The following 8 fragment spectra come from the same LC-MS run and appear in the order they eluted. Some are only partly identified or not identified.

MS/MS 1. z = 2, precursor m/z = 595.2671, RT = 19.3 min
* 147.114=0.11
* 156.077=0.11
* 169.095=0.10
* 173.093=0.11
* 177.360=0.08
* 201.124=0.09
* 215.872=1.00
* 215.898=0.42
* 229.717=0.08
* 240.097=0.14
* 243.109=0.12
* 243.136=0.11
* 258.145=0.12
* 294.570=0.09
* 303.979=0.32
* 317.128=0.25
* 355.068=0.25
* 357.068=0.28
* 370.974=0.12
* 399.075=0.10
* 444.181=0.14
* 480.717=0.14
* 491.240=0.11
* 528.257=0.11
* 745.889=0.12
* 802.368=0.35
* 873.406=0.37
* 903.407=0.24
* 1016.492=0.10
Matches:
1) MGQAGSTISNSH, 90%
Chemical formula: C46H76N16O19S
Share of listed intensity explained: 24%
Protein match: Gap junction alpha-1 protein (GJA1, P18246)
Fragment matches:
* 147.114=0.11 = ?
* 156.077=0.11 = y1
* 169.095=0.10 = ?
* 173.093=0.11 = ?
* 177.360=0.08 = ?
* 201.124=0.09 = ?
* 215.872=1.00 = ?
* 215.898=0.42 = ?
* 229.717=0.08 = ?
* 240.097=0.14 = ?
* 243.109=0.12 = y2
* 243.136=0.11 = ?
* 258.145=0.12 = ?
* 294.570=0.09 = ?
* 303.979=0.32 = ?
* 317.128=0.25 = b3
* 355.068=0.25 = ?
* 357.068=0.28 = ?
* 370.974=0.12 = ?
* 399.075=0.10 = ?
* 444.181=0.14 = y4
* 480.717=0.14 = ?
* 491.240=0.11 = ?
* 528.257=0.11 = ?
* 745.889=0.12 = ?
* 802.368=0.35 = y8
* 873.406=0.37 = y9
* 903.407=0.24 = ?
* 1016.492=0.10 = ?

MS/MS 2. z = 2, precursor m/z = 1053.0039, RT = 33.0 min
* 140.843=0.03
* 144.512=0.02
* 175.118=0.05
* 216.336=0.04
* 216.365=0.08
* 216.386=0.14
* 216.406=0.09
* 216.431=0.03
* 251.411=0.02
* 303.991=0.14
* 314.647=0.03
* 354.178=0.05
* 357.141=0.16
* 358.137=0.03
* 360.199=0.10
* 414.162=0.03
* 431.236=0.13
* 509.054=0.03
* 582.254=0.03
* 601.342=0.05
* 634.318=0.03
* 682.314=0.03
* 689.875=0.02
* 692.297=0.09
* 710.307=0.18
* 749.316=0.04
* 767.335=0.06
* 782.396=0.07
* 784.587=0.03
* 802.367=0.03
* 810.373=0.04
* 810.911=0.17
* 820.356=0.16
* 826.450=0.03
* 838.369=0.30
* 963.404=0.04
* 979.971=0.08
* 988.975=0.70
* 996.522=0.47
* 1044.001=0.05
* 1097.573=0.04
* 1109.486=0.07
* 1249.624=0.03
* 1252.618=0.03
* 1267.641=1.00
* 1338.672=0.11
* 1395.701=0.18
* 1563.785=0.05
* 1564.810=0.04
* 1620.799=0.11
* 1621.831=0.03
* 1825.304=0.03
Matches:
1) GAP(+15.99)GADGPAGAP(+15.99)GTP(+15.99)GPQGIAGQR, 45%
Fragment matches:
* 140.843=0.03 = ?
* 144.512=0.02 = ?
* 175.118=0.05 = y1
* 216.336=0.04 = ?
* 216.365=0.08 = ?
* 216.386=0.14 = ?
* 216.406=0.09 = ?
* 216.431=0.03 = ?
* 251.411=0.02 = ?
* 303.991=0.14 = ?
* 314.647=0.03 = ?
* 354.178=0.05 = ?
* 357.141=0.16 = internal P(+15.99)GAD
* 358.137=0.03 = ?
* 360.199=0.10 = y3
* 414.162=0.03 = internal P(+15.99)GADG
* 431.236=0.13 = y4
* 509.054=0.03 = ?
* 582.254=0.03 = ?
* 601.342=0.05 = y6
* 634.318=0.03 = y13++
* 682.314=0.03 = a9
* 689.875=0.02 = ?
* 692.297=0.09 = b9-H2O
* 710.307=0.18 = b9
* 749.316=0.04 = b10-H2O
* 767.335=0.06 = b10
* 782.396=0.07 = y17++
* 784.587=0.03 = ?
* 802.367=0.03 = ?
* 810.373=0.04 = a11
* 810.911=0.17 = y18++
* 820.356=0.16 = b11-H2O
* 826.450=0.03 = y8
* 838.369=0.30 = b11
* 963.404=0.04 = ?
* 979.971=0.08 = y22-H2O++
* 988.975=0.70 = y22++
* 996.522=0.47 = y10
* 1044.001=0.05 = precursor-H2O++
* 1097.573=0.04 = y11
* 1109.486=0.07 = b14
* 1249.624=0.03 = y13-H2O
* 1252.618=0.03 = ?
* 1267.641=1.00 = y13
* 1338.672=0.11 = y14
* 1395.701=0.18 = y15
* 1563.785=0.05 = y17
* 1564.810=0.04 = ?
* 1620.799=0.11 = y18
* 1621.831=0.03 = ?
* 1825.304=0.03 = ?

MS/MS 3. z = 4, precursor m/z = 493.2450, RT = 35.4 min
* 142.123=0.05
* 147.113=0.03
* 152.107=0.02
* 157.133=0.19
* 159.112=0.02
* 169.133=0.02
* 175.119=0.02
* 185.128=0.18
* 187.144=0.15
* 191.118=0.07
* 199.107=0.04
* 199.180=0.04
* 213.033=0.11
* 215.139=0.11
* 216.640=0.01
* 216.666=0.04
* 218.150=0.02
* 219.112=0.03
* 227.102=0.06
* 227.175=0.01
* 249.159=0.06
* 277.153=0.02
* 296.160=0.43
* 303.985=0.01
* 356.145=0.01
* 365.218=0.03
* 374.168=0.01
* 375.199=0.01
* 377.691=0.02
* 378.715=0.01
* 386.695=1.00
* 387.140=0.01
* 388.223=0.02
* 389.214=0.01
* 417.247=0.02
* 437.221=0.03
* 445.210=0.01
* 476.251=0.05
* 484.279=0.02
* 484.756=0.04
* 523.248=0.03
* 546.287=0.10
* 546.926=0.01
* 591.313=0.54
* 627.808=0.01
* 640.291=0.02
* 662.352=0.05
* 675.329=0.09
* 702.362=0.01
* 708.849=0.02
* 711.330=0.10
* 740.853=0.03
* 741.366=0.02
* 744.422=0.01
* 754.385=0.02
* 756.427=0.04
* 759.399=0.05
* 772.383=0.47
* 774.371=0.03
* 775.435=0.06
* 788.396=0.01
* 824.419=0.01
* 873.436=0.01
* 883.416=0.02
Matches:
1) AFLASPEHM(+15.99)NRPIN(+0.98)GNGK, 20%
2) AFLASPEHM(+15.99)N(+0.98)RPINGNGK, 15%
Fragment matches (best match):
* 142.123=0.05 = ?
* 147.113=0.03 = y1
* 152.107=0.02 = ?
* 157.133=0.19 = ?
* 159.112=0.02 = ?
* 169.133=0.02 = ?
* 175.119=0.02 = ?
* 185.128=0.18 = ?
* 187.144=0.15 = ?
* 191.118=0.07 = a2
* 199.107=0.04 = ?
* 199.180=0.04 = ?
* 213.033=0.11 = ?
* 215.139=0.11 = ?
* 216.640=0.01 = ?
* 216.666=0.04 = ?
* 218.150=0.02 = ?
* 219.112=0.03 = b2
* 227.102=0.06 = ?
* 227.175=0.01 = ?
* 249.159=0.06 = ?
* 277.153=0.02 = ?
* 296.160=0.43 = ?
* 303.985=0.01 = ?
* 356.145=0.01 = ?
* 365.218=0.03 = ?
* 374.168=0.01 = ?
* 375.199=0.01 = y4
* 377.691=0.02 = ?
* 378.715=0.01 = ?
* 386.695=1.00 = ?
* 387.140=0.01 = ?
* 388.223=0.02 = ?
* 389.214=0.01 = ?
* 417.247=0.02 = ?
* 437.221=0.03 = ?
* 445.210=0.01 = ?
* 476.251=0.05 = ?
* 484.279=0.02 = ?
* 484.756=0.04 = ?
* 523.248=0.03 = y14+++
* 546.287=0.10 = ?
* 546.926=0.01 = y15+++
* 591.313=0.54 = ?
* 627.808=0.01 = y11++
* 640.291=0.02 = ?
* 662.352=0.05 = ?
* 675.329=0.09 = b12-H2O++
* 702.362=0.01 = ?
* 708.849=0.02 = y13-CH4SO++
* 711.330=0.10 = ?
* 740.853=0.03 = y13++
* 741.366=0.02 = ?
* 744.422=0.01 = ?
* 754.385=0.02 = ?
* 756.427=0.04 = ?
* 759.399=0.05 = ?
* 772.383=0.47 = ?
* 774.371=0.03 = ?
* 775.435=0.06 = ?
* 788.396=0.01 = ?
* 824.419=0.01 = ?
* 873.436=0.01 = ?
* 883.416=0.02 = ?

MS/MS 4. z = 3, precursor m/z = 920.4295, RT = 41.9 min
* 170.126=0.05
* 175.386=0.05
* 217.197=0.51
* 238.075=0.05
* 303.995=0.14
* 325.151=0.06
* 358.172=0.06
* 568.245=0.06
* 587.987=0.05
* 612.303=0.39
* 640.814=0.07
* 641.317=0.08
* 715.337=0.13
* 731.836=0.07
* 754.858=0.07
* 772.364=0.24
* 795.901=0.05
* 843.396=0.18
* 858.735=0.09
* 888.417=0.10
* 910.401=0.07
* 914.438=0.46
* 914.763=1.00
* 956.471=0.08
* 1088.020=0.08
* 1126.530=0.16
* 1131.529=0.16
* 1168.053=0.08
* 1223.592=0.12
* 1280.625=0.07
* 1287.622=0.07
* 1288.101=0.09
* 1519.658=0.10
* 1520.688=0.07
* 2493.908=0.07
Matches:
1) QGPSGASGERGPP(+15.99)GPMGPP(+15.99)GLAGPP(+15.99)GESGR, 35%
Fragment matches:
* 170.126=0.05 = ?
* 175.386=0.05 = ?
* 217.197=0.51 = ?
* 238.075=0.05 = ?
* 303.995=0.14 = ?
* 325.151=0.06 = internal GPP(+15.99)G
* 358.172=0.06 = y7++
* 568.245=0.06 = b7-NH3
* 587.987=0.05 = ?
* 612.303=0.39 = y13++
* 640.814=0.07 = y14++
* 641.317=0.08 = y14++ iso1
* 715.337=0.13 = y7
* 731.836=0.07 = b16-NH3++
* 754.858=0.07 = y16++
* 772.364=0.24 = y8
* 795.901=0.05 = ?
* 843.396=0.18 = y9
* 858.735=0.09 = y28+++
* 888.417=0.10 = y19++
* 910.401=0.07 = b10-NH3
* 914.438=0.46 = precursor-H2O+++
* 914.763=1.00 = precursor-NH3+++
* 956.471=0.08 = y10
* 1088.020=0.08 = y23++
* 1126.530=0.16 = y12
* 1131.529=0.16 = y24++
* 1168.053=0.08 = ?
* 1223.592=0.12 = y13
* 1280.625=0.07 = y14
* 1287.622=0.07 = y28++
* 1288.101=0.09 = ?
* 1519.658=0.10 = b17-NH3
* 1520.688=0.07 = ?
* 2493.908=0.07 = ?

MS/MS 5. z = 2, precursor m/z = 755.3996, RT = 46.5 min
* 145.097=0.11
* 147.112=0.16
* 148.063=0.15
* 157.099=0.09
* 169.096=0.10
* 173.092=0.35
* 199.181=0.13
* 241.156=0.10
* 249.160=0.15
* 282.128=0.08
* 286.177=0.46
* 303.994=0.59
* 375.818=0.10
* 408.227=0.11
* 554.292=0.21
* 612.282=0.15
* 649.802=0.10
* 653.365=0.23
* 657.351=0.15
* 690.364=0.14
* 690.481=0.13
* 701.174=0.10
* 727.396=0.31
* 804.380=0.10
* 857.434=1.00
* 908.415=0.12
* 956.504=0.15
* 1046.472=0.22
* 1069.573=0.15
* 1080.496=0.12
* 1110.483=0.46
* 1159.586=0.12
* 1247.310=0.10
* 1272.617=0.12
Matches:
1) PASGQLVPGGVAEEAK, 90%
Chemical formula: C65H108N18O23
Share of listed intensity explained: 29%
Protein match: 2-iminobutanoate/2-iminopropanoate deaminase (RIDA, Q3T114)
Fragment matches:
* 145.097=0.11 = ?
* 147.112=0.16 = y1
* 148.063=0.15 = ?
* 157.099=0.09 = ?
* 169.096=0.10 = b2
* 173.092=0.35 = ?
* 199.181=0.13 = ?
* 241.156=0.10 = ?
* 249.160=0.15 = ?
* 282.128=0.08 = ?
* 286.177=0.46 = ?
* 303.994=0.59 = ?
* 375.818=0.10 = ?
* 408.227=0.11 = ?
* 554.292=0.21 = b6
* 612.282=0.15 = ?
* 649.802=0.10 = ?
* 653.365=0.23 = b7
* 657.351=0.15 = ?
* 690.364=0.14 = ?
* 690.481=0.13 = ?
* 701.174=0.10 = ?
* 727.396=0.31 = ?
* 804.380=0.10 = ?
* 857.434=1.00 = y9
* 908.415=0.12 = ?
* 956.504=0.15 = y10
* 1046.472=0.22 = ?
* 1069.573=0.15 = y11
* 1080.496=0.12 = ?
* 1110.483=0.46 = ?
* 1159.586=0.12 = ?
* 1247.310=0.10 = ?
* 1272.617=0.12 = ?

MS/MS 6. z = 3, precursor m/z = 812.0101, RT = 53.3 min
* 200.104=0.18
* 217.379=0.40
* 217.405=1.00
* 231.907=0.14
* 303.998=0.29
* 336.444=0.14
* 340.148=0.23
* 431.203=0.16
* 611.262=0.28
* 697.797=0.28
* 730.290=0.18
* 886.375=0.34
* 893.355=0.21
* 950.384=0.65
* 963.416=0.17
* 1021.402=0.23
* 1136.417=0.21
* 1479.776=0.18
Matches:
1) QAASPHWTTSTEDAGYC(+57.02)M(+15.99)EFK isolated at M+1, 90%
Chemical formula: C104H149N27O37S2
Share of listed intensity explained: 49%
Protein match: Somatomedin-B and thrombospondin type-1 domain-containing protein (SBSPON, Q32L50)
Fragment matches:
* 200.104=0.18 = b2
* 217.379=0.40 = ?
* 217.405=1.00 = ?
* 231.907=0.14 = ?
* 303.998=0.29 = ?
* 336.444=0.14 = ?
* 340.148=0.23 = ?
* 431.203=0.16 = b8-H2O++
* 611.262=0.28 = ?
* 697.797=0.28 = b13-H2O++
* 730.290=0.18 = y5
* 886.375=0.34 = y7-CH4SO
* 893.355=0.21 = y6
* 950.384=0.65 = y7
* 963.416=0.17 = b9-NH3
* 1021.402=0.23 = y8
* 1136.417=0.21 = y9
* 1479.776=0.18 = ?

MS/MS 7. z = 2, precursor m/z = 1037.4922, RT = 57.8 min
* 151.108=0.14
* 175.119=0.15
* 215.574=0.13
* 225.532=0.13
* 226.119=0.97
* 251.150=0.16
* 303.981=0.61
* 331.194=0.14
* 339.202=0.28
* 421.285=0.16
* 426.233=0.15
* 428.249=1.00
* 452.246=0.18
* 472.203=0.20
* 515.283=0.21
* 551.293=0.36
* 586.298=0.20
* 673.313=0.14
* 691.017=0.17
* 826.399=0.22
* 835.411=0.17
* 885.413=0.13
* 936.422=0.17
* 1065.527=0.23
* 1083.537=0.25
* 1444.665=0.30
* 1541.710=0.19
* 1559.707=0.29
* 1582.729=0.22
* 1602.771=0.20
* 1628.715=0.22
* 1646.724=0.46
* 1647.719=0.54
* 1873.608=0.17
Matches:
1) HLSNVSSTGSIDM(+15.99)VDSPQLA, 99%
Chemical formula: C85H140N24O34S
Share of listed intensity explained: 70%
Protein match: Microtubule-associated protein tau (MAPT, P29172)
Fragment matches:
* 151.108=0.14 = ?
* 175.119=0.15 = ?
* 215.574=0.13 = ?
* 225.532=0.13 = ?
* 226.119=0.97 = internal PQ
* 251.150=0.16 = b2
* 303.981=0.61 = ?
* 331.194=0.14 = y3
* 339.202=0.28 = internal PQL
* 421.285=0.16 = ?
* 426.233=0.15 = internal SPQL
* 428.249=1.00 = y4
* 452.246=0.18 = ?
* 472.203=0.20 = ?
* 515.283=0.21 = y5
* 551.293=0.36 = b5
* 586.298=0.20 = ?
* 673.313=0.14 = b13++
* 691.017=0.17 = ?
* 826.399=0.22 = b8
* 835.411=0.17 = ?
* 885.413=0.13 = ?
* 936.422=0.17 = b18++
* 1065.527=0.23 = b11-H2O
* 1083.537=0.25 = b11
* 1444.665=0.30 = b14
* 1541.710=0.19 = b15-H2O
* 1559.707=0.29 = b15
* 1582.729=0.22 = b16-CH4SO
* 1602.771=0.20 = ?
* 1628.715=0.22 = b16-H2O
* 1646.724=0.46 = b16
* 1647.719=0.54 = b16 iso1
* 1873.608=0.17 = ?

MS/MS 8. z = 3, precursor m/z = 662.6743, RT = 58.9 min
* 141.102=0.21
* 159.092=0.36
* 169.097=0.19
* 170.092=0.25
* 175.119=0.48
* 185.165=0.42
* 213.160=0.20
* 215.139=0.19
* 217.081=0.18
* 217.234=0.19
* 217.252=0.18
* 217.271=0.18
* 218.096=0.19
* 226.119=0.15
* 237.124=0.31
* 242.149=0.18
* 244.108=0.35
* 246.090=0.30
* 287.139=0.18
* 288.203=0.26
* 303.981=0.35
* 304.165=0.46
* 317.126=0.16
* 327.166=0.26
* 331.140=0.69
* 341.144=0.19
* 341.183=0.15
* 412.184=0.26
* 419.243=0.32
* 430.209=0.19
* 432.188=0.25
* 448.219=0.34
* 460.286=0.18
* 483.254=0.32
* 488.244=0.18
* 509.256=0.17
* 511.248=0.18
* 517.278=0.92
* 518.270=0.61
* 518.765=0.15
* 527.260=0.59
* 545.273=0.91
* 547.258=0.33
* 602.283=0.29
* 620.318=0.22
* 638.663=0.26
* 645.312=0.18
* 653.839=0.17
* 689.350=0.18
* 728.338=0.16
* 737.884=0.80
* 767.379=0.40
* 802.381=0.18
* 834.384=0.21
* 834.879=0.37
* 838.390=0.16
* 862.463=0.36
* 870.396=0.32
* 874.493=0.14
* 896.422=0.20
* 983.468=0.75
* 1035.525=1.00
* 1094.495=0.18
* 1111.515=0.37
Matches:
1) APQDVPASAIPAHLEPTDR isolated at M+1, 90%
Chemical formula: C86H137N25O29
Share of listed intensity explained: 29%
Protein match: non-specific serine/threonine protein kinase (WNK2, E1BNH0)
Fragment matches:
* 141.102=0.21 = a2
* 159.092=0.36 = ?
* 169.097=0.19 = b2
* 170.092=0.25 = ?
* 175.119=0.48 = y1
* 185.165=0.42 = ?
* 213.160=0.20 = ?
* 215.139=0.19 = ?
* 217.081=0.18 = ?
* 217.234=0.19 = ?
* 217.252=0.18 = ?
* 217.271=0.18 = ?
* 218.096=0.19 = ?
* 226.119=0.15 = ?
* 237.124=0.31 = ?
* 242.149=0.18 = ?
* 244.108=0.35 = ?
* 246.090=0.30 = ?
* 287.139=0.18 = ?
* 288.203=0.26 = ?
* 303.981=0.35 = ?
* 304.165=0.46 = ?
* 317.126=0.16 = ?
* 327.166=0.26 = internal PASA
* 331.140=0.69 = ?
* 341.144=0.19 = internal PQD
* 341.183=0.15 = ?
* 412.184=0.26 = b4
* 419.243=0.32 = internal IPAH
* 430.209=0.19 = ?
* 432.188=0.25 = ?
* 448.219=0.34 = ?
* 460.286=0.18 = ?
* 483.254=0.32 = a5
* 488.244=0.18 = y4
* 509.256=0.17 = y9-H2O++
* 511.248=0.18 = b5
* 517.278=0.92 = ?
* 518.270=0.61 = y9++
* 518.765=0.15 = ?
* 527.260=0.59 = ?
* 545.273=0.91 = ?
* 547.258=0.33 = ?
* 602.283=0.29 = ?
* 620.318=0.22 = ?
* 638.663=0.26 = y18+++
* 645.312=0.18 = ?
* 653.839=0.17 = y12++
* 689.350=0.18 = y13++
* 728.338=0.16 = ?
* 737.884=0.80 = y14++
* 767.379=0.40 = ?
* 802.381=0.18 = ?
* 834.384=0.21 = ?
* 834.879=0.37 = ?
* 838.390=0.16 = ?
* 862.463=0.36 = ?
* 870.396=0.32 = ?
* 874.493=0.14 = ?
* 896.422=0.20 = ?
* 983.468=0.75 = ?
* 1035.525=1.00 = y9
* 1094.495=0.18 = ?
* 1111.515=0.37 = ?

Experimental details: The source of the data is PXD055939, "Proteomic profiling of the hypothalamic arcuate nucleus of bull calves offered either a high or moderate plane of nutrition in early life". Sample organism: Bos taurus. Sample conditions: material: hypothalamic arcuate nucleus. Protein cleavage by trypsin. Mass spectrometer: Q Exactive HF. Fragmentation method: HCD.